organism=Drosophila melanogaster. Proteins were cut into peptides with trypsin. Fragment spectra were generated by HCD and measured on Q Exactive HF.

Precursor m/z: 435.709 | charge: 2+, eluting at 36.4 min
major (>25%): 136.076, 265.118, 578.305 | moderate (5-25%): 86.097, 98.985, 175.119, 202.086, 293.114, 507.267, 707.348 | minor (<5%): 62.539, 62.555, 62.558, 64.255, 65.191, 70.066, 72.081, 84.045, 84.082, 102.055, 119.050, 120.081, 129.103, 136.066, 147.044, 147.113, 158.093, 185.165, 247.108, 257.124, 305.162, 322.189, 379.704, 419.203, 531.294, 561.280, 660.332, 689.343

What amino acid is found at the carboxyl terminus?
R, that is, arginine.

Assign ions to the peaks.
- 84.05: E-H2O immonium
- 102.06: E immonium
- 120.08: F immonium
- 136.08: Y immonium
- 158.09: y1-NH3
- 175.12: y1
- 257.12: int AAN
- 265.12: a2
- 293.11: b2
- 305.16: y2-NH3
- 322.19: y2
- 419.20: y3-NH3
- 507.27: y4
- 561.28: y5-NH3
- 578.31: y5
- 689.34: y6-H2O
- 707.35: y6

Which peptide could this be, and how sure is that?
YEAANFR [high]

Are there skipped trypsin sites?
No missed sites.

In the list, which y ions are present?
y1, y2, y4, y5 and y6.